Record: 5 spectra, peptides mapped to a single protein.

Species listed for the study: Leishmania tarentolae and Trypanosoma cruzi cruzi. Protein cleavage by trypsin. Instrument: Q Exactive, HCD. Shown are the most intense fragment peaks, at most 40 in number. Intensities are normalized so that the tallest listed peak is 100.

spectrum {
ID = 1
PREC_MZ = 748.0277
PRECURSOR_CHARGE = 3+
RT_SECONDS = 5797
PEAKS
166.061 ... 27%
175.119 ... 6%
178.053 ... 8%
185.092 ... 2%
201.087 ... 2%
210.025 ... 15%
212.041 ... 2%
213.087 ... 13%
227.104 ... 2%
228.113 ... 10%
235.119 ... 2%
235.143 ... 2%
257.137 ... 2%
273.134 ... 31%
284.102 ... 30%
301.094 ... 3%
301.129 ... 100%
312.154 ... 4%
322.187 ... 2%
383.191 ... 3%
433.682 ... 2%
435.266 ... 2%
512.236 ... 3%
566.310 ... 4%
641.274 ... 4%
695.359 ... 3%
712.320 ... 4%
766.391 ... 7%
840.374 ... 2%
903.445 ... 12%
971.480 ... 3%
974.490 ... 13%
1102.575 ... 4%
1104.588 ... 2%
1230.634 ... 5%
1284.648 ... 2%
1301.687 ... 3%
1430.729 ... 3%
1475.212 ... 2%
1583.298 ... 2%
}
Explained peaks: 175.12 -> y1 +R, 322.19 -> y2 +F, 435.27 -> y3 +L, 566.31 -> y4 +M, 695.36 -> y5 +E, 766.39 -> y6 +A, 903.45 -> y7 +H, 974.49 -> y8 +A, 1102.58 -> y9 +K, 1230.63 -> y10 +Q, 1301.69 -> y11 +A, 1430.73 -> y12 +E, 971.48 -> y17²⁺, 301.13 -> b2 +YH, 1284.65 -> y11-NH3, 273.13 -> a2, 185.09 -> PD-CO internal, 201.09 -> AE internal, 213.09 -> PD internal, 235.12 -> HP internal, 312.15 -> PDV internal, 383.19 -> PDVA internal, 512.24 -> PDVAE internal, 641.27 -> PDVAEE internal
Peptide call: YHPDVAEEAQKAHAEMLFR - 0.99

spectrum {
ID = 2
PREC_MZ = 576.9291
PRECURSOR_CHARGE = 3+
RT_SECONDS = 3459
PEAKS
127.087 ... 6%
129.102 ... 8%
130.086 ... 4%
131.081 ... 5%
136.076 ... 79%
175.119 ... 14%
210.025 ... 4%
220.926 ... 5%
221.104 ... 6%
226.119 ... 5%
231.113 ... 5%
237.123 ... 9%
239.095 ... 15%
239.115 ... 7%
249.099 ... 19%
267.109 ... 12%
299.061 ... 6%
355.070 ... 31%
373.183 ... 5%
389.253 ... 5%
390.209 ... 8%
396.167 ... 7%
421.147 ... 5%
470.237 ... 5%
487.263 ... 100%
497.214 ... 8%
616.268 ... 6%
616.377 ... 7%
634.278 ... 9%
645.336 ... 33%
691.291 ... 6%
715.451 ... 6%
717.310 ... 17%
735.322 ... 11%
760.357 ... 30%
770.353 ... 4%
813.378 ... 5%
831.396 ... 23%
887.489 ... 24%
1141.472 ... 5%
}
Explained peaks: 175.12 -> y1 +R, 390.21 -> y3 +QS, 487.26 -> y4 +P, 645.34 -> y6 +GT, 760.36 -> y7 +D, 831.40 -> y8 +A, 396.17 -> b3 +[-17.0265]-QFH, 497.21 -> b4 +T, 634.28 -> b5 +H, 735.32 -> b6 +T, 1141.47 -> b10, 373.18 -> y3-NH3, 470.24 -> y4-NH3, 813.38 -> y8-H2O, 616.27 -> b5-H2O, 717.31 -> b6-H2O, 231.11 -> a2, 221.10 -> HT-H2O internal, 226.12 -> PQ internal, 239.12 -> HT internal, 136.08 -> imm Y
Peptide call: [-17.0265]-QFHTHTYADGTPQSR - 0.99

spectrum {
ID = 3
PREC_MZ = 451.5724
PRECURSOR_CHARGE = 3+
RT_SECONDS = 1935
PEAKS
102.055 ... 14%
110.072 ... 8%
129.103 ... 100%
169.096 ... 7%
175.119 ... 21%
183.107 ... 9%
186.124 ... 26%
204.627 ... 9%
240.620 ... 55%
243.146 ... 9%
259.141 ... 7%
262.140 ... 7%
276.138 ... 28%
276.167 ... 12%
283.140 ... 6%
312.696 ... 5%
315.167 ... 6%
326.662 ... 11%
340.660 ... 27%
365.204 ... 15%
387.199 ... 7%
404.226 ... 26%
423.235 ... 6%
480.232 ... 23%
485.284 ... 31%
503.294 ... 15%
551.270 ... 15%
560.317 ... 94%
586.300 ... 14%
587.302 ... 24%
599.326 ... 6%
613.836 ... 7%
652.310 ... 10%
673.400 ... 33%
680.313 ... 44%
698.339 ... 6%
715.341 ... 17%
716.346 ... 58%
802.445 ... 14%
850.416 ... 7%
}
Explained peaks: 175.12 -> y1 +R, 276.17 -> y2 +T, 404.23 -> y3 +Q, 503.29 -> y4 +V, 560.32 -> y5 +G, 673.40 -> y6 +L, 802.45 -> y7 +E, 365.20 -> b3 +RAH, 183.11 -> b3²⁺, 480.23 -> b4 +D, 240.62 -> b4²⁺, 551.27 -> b5 +A, 276.14 -> b5²⁺, 680.31 -> b6 +E, 340.66 -> b6²⁺, 850.42 -> b8 +LG, 259.14 -> y2-NH3, 387.20 -> y3-NH3, 485.28 -> y4-H2O, 243.15 -> y4-H2O²⁺, 102.06 -> imm E, 110.07 -> imm H
Peptide call: RAHDAELGVQTR - 0.99

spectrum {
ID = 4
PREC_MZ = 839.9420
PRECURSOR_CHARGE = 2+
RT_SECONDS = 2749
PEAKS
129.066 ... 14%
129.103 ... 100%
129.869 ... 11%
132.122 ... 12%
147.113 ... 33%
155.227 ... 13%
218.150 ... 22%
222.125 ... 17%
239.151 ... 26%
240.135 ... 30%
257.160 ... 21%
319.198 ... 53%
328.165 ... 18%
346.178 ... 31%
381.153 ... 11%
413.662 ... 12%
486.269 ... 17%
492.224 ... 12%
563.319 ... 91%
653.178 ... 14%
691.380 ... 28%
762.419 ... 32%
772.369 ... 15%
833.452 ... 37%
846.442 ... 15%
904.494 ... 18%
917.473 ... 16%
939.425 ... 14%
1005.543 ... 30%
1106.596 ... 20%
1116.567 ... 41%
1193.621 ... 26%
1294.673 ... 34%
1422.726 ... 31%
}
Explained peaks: 147.11 -> y1 +K, 218.15 -> y2 +A, 319.20 -> y3 +T, 563.32 -> y5 +PF, 691.38 -> y7 +GA, 762.42 -> y8 +A, 833.45 -> y9 +A, 904.49 -> y10 +A, 1005.54 -> y11 +T, 1106.60 -> y12 +T, 1193.62 -> y13 +S, 1294.67 -> y14 +T, 1422.73 -> y15 +Q, 257.16 -> b2 +KQ, 486.27 -> b4 +QT, 846.44 -> b8, 917.47 -> b9 +A, 1116.57 -> b12 +AGA, 129.10 -> y1-H2O, 239.15 -> b2-H2O, 240.14 -> b2-NH3, 129.07 -> AG internal, 328.17 -> PFT-H2O internal, 346.18 -> PFT internal
Peptide call: KQQTSTTAAAGAPFTAK - 0.99

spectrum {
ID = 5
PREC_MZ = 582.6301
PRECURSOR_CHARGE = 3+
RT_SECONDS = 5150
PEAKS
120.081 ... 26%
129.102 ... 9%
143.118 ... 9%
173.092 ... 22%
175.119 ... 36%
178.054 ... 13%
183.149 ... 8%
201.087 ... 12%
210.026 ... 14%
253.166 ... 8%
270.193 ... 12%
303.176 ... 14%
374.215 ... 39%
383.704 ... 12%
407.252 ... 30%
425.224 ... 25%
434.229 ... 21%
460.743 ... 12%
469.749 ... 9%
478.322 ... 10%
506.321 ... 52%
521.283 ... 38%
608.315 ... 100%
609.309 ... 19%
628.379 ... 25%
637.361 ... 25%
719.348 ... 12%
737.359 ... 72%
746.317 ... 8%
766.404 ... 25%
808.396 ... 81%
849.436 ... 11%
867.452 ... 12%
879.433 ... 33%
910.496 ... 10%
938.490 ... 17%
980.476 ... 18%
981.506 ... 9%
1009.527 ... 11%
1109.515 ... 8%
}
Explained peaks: 175.12 -> y1 +R, 303.18 -> y2 +Q, 374.22 -> y3 +A, 521.28 -> y4 +F, 608.32 -> y5 +S, 737.36 -> y6 +E, 808.40 -> y7 +A, 879.43 -> y8 +A, 980.48 -> y9 +T, 1109.52 -> y10 +E, 270.19 -> b2 +LR, 407.25 -> b3 +H, 506.32 -> b4 +V, 637.36 -> b5 +M, 766.40 -> b6 +E, 383.70 -> b6²⁺, 867.45 -> b7 +T, 434.23 -> b7²⁺, 938.49 -> b8 +A, 469.75 -> b8²⁺, 1009.53 -> b9 +A, 719.35 -> y6-H2O, 253.17 -> b2-NH3, 849.44 -> b7-H2O, 425.22 -> b7-H2O²⁺, 460.74 -> b8-H2O²⁺, 478.32 -> a4, 910.50 -> a8, 173.09 -> TA internal, 201.09 -> AE internal, 120.08 -> imm F
Peptide call: LRHVMETAAESFAQR - 0.99

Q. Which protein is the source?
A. Dnaj-like protein (LtaPh_3011400, A0A640KMY6, Leishmania tarentolae).

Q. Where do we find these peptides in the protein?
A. YHPDVAEEAQKAHAEMLFR (97-115), RAHDAELGVQTR (131-142), KQQTSTTAAAGAPFTAK (144-160), LRHVMETAAESFAQR (289-303), QFHTHTYADGTPQSR (389-403).

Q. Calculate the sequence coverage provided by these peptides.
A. Residue count: 78 covered of 431 total (18%).